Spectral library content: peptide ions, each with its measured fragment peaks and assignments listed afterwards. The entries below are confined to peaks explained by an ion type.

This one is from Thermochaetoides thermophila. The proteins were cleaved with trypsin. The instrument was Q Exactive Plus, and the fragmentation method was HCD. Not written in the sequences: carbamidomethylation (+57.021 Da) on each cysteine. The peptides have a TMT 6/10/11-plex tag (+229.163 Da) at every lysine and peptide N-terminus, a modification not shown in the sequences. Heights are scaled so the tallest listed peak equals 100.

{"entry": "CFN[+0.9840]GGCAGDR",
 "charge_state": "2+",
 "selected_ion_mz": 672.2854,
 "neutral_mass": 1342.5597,
 "mz": [112.086,133.042,158.092,175.118,230.170,273.119,330.140,362.205,390.199,401.177,418.204,509.274,537.268,635.256,652.295,663.281,663.776,675.254,692.276,709.316,766.337,789.294,790.281,807.304,898.374,926.370,954.370,969.410,997.408,1054.424,1169.451],
 "y": [4.07,3.48,6.49,39.32,23.51,3.52,7.41,8.57,19.96,3.04,3.29,3.40,7.13,2.46,68.67,2.08,6.32,2.22,100.00,6.03,9.60,5.07,4.99,18.26,4.10,10.42,14.69,3.23,6.93,4.18,19.52],
 "ann": ["imm(R-NH3)","imm(C(cam))","y1-NH3","y1","tag ion","y2-NH3","y3-NH3","a1","b1","y4-NH3","y4","a2","b2","y6","b3","precursor-H2O^2","precursor-NH3^2","y7-NH3","y7","b4","b5","y8-H2O","y8-NH3","y8","a6","b6","y9","a7","b7","b8","b9"]}
Certainty: 99%

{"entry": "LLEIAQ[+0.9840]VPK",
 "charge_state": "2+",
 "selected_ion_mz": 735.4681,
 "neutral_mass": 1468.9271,
 "mz": [230.170,315.259,343.253,376.275,456.337,473.327,557.386,572.396,585.380,670.469,698.463,701.438,726.468,769.501,772.475,870.554,885.560,898.543,969.618,997.611,1014.592,1127.686],
 "y": [44.67,10.40,28.35,29.23,17.32,100.00,4.20,15.02,42.27,3.75,23.16,11.90,6.08,21.85,28.53,4.24,14.88,55.21,4.53,43.27,13.67,17.19],
 "ann": ["tag ion","a1","b1","y1","b2","y2","a3","y3","b3","a4","b4","y4","precursor-H2O^2","b5","y5","a6","y6","b6","a7","b7","y7","y8"]}
Certainty: 99%